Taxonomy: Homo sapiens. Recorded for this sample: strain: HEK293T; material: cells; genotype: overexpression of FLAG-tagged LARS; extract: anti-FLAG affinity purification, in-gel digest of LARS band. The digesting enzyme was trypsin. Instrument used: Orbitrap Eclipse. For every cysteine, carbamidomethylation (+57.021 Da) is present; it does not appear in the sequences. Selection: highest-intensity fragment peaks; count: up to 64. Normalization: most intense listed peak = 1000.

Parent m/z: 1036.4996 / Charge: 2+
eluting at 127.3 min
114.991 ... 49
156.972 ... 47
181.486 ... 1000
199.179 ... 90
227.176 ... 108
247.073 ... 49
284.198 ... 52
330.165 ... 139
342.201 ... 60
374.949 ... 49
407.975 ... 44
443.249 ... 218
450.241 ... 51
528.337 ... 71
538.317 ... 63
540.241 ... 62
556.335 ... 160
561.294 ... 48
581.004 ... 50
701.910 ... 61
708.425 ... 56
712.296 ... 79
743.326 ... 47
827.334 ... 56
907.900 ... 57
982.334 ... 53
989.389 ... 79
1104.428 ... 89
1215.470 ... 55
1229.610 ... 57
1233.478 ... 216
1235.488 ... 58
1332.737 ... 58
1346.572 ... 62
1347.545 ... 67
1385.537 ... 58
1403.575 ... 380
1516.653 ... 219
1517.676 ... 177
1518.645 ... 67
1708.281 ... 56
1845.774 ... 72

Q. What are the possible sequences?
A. {"LLTDILGIEDYNGDMDFK": "98%"}

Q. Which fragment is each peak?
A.
540.24,y4
712.30,y6 +GD
989.39,y8 +YN
1104.43,y9 +D
1233.48,y10 +E
1346.57,y11 +I
1403.58,y12 +G
1516.65,y13 +L
227.18,b2 +LL
443.25,b4 +TD
556.34,b5 +I
1215.47,y10-18
538.32,b5-18
708.43,b7-18
199.18,a2
528.34,a5
247.07,int(DM)
284.20,int(ILG)
330.17,int(LTD)
342.20,int(DIL)

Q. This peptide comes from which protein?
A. Polyribonucleotide nucleotidyltransferase 1, mitochondrial (PNPT1, Q8TCS8), residues 529 to 546.

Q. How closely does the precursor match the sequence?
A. Theoretical m/z = 1036.4983, thus error = +1.3 ppm.

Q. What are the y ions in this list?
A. y4, y6, y8, y9, y10, y11, y12 and y13.

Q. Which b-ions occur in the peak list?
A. b2, b4 and b5.